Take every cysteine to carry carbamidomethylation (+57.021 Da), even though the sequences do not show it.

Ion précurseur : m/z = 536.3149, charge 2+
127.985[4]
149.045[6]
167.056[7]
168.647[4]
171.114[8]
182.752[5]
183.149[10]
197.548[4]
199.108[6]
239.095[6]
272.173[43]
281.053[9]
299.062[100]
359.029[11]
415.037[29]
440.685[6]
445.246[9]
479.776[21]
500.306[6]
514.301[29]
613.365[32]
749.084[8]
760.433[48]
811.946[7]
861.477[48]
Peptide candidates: {"LPTFVLEPR": 0.99}
Mods: none | Formula: C51H82N12O13 | Theoretical neutral mass: 1070.6124 Da | Mass error: +2.6 ppm | Cleavages seen: 6 of 8 | Neutral mass: 1070.615 Da | Order not shown by the fragments: L6-E7, P8-R9
Peak annotations:
internal PT-CO 171.114
a2 183.149
internal PT 199.108
y2 272.173
internal PTFV 445.246
y8++ 479.776
y4 514.301
y5 613.365
y6 760.433
y7 861.477

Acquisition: Sample organism: Homo sapiens. Fragmentation mode: HCD.